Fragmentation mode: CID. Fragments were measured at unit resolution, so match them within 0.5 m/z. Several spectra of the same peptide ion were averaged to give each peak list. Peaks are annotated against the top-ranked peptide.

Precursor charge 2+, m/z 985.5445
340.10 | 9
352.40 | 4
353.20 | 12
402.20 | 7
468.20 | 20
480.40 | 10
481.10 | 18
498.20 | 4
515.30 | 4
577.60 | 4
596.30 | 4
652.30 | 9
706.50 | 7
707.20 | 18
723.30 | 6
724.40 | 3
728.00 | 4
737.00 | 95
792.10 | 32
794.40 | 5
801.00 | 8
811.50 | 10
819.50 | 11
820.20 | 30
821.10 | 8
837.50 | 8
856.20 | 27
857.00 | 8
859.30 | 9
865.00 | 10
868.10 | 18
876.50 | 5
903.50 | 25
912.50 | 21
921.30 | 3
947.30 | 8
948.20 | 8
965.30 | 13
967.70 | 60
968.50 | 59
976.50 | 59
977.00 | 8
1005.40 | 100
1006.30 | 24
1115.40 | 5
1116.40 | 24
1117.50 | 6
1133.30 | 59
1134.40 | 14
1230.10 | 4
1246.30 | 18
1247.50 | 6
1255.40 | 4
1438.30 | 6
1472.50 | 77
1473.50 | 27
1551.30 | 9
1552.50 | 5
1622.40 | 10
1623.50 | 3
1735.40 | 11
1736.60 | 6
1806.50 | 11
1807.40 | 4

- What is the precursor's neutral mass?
  1969.074 Da, the result of (m/z minus 1.00728) times 2.

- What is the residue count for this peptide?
  18 residues long.

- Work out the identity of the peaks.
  {"402.20": "y4", "515.30": "y5", "652.30": "y6", "723.30": "y7", "794.40": "y8", "1005.40": "y10", "1133.30": "y11", "1246.30": "y12", "1472.50": "y14", "737.00": "y14^2+", "801.00": "y15^2+", "865.00": "y16^2+", "921.30": "y17^2+", "965.30": "b8", "1115.40": "y11-H2O", "1116.40": "y11-NH3", "481.10": "b4-NH3", "707.20": "b6-NH3", "947.30": "b8-H2O", "948.20": "b8-NH3", "1438.30": "b13-NH3", "1622.40": "b15-NH3", "1806.50": "b17-NH3", "820.20": "b7-NH3 or b15^2+", "912.50": "b17^2+ or y17-H2O^2+", "976.50": "parent-H2O^2+", "724.40": "y7 isotope", "1006.30": "y10 isotope", "1117.50": "y11-NH3 isotope", "1134.40": "y11 isotope", "1473.50": "y14 isotope", "1623.50": "b15-NH3 isotope", "1807.40": "b17-NH3 isotope"}

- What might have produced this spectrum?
  QLQQPEIQPNAAHLALAK
Match confidence: 99%

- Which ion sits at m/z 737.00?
  m/z 737.00, ion y14^2+, the last 14 residues (PEIQPNAAHLALAK), charge 2+.